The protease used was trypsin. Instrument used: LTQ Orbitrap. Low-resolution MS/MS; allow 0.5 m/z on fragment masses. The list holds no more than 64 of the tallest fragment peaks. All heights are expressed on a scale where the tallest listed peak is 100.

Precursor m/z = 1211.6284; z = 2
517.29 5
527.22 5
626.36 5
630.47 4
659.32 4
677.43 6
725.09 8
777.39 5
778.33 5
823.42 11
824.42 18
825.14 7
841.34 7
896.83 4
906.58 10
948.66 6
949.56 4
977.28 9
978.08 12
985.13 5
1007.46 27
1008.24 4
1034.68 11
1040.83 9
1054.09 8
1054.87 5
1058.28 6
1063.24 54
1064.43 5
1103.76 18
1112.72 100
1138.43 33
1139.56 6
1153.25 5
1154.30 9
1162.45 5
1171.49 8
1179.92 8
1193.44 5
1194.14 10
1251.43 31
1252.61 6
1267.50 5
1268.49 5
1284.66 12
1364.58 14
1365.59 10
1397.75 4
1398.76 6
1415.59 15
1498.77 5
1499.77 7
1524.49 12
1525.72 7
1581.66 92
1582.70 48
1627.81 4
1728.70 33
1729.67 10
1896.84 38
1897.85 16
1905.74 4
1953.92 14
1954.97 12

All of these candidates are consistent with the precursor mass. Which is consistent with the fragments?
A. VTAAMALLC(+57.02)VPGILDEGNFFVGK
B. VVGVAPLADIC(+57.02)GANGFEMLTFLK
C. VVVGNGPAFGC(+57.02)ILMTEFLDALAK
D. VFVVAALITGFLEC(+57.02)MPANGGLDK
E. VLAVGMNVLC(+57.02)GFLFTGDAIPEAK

The answer is C, VVVGNGPAFGC(+57.02)ILMTEFLDALAK. b and y ion matches: 3 for A, 3 for B, 26 for C, 1 for D and 3 for E.

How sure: secure
Assignments: y21 2+ at 1112.72; y14 at 1581.66; y20 2+ at 1063.24; y14 M+1 at 1582.70; y17 at 1896.84; y10 at 1138.43; y15 at 1728.70; y11 at 1251.43; y9 at 1007.46; b9-NH3 at 824.42; y17 M+1 at 1897.85; b14 at 1415.59; y18 at 1953.92; y12 at 1364.58; b13 at 1284.66; y13 at 1524.49; y18 M+1 at 1954.97; b9-H2O at 823.42; y19 2+ at 1034.68; y15 M+1 at 1729.67; y12 M+1 at 1365.59; y18 2+ at 977.28; b12-NH3 at 1154.30; b12 at 1171.49; b9 at 841.34; y10 M+1 at 1139.56; y11 M+1 at 1252.61; b11 at 1058.28; b13-NH3 at 1267.50; b13-NH3 M+1 at 1268.49; y7 at 777.39; y11 2+ at 626.36; y5 at 517.29; b15-H2O at 1498.77; b16-H2O at 1627.81; b18 at 1905.74